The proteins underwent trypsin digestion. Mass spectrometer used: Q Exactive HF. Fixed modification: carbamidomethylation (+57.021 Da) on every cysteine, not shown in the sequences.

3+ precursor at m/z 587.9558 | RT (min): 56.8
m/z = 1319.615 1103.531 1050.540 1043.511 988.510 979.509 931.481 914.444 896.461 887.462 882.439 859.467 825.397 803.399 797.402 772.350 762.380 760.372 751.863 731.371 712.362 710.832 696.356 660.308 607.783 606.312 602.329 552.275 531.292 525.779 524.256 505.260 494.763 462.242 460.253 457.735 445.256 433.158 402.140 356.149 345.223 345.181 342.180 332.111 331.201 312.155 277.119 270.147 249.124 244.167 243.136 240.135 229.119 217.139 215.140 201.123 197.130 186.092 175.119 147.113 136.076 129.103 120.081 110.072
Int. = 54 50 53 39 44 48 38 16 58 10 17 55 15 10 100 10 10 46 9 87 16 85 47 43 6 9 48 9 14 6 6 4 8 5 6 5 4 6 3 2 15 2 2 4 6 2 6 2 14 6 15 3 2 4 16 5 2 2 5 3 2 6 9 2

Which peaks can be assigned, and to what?
175.119 is y1; 201.123 is internal VT; 215.140 is a2; 229.119 is internal EV; 243.136 is b2; 332.111 is internal SED; 345.223 is y3; 433.158 is internal TSED; 460.253 is y4; 494.763 is y9^2; 531.292 is y5; 552.275 is y10^2; 602.329 is y6; 607.783 is b11-NH3^2; 660.308 is y12^2; 710.832 is y13^2; 731.371 is y7; 751.863 is y14-NH3^2; 760.372 is y14^2; 859.467 is y8; 988.510 is y9; 1103.531 is y10; 1319.615 is y12

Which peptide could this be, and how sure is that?
LEVTSEDEKEAADAVR
Confidence: 99%
Further peaks fit a co-eluting peptide: FEAGNMAM[+15.9949]VTGGHNVGR [z=3] - 277.119 is b2; 445.256 is y4; 696.356 is y7; 797.402 is y8; 1043.511 is y10